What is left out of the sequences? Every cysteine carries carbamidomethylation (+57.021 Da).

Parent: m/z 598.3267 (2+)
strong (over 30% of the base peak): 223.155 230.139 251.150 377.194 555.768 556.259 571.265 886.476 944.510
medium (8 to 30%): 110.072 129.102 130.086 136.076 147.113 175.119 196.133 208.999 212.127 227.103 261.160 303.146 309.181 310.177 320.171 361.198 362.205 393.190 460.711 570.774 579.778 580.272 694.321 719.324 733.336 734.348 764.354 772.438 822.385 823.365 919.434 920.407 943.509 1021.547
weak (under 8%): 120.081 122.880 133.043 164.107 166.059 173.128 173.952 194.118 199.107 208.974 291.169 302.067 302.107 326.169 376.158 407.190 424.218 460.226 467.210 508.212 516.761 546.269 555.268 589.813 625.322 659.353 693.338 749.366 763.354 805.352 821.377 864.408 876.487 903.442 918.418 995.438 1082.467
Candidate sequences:
  YRPELLNYK: firm
Chemical formula: C56H86N14O15; Monoisotopic mass: 1194.6397 Da; Explained intensity: 17%; Bond coverage: 6 of 8; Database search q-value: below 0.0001; From protein: Flavocytochrome c (BSQ49_00605, A0A3S6QLQ7); Protein positions: 216-224; Taxon: Liquorilactobacillus hordei; Order taken from the database: Y1-R2, P3-E4
Annotated peaks: b7 at 886.476 | imm Y at 136.076 | y2 at 310.177 | y1-18 at 129.102 | y1 at 147.113 | b2 at 320.171 | y1-17 at 130.086 | b6 at 772.438 | b2-17 at 303.146 | b5 at 659.353 | y7 at 876.487 | y3 at 424.218 | b8-17(2+) at 516.761 | b4 at 546.269 | p-17(2+) at 589.813 | y3-17 at 407.190

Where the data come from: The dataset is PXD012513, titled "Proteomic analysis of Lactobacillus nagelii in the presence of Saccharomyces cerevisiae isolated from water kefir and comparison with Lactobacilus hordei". Label-free proteomics of water kefir lactic acid bacteria (Lactobacillus nagelii and Lactobacillus hordei) grown alone or in co-culture with Saccharomyces cerevisiae, to predict metabolic exchange between bacteria and yeast. Cultures were grown in water kefir medium for 10 h in triplicate; this dataset holds a single-culture L. hordei run. Protease used: trypsin. The instrument was Q Exactive HF, and the fragmentation method was HCD.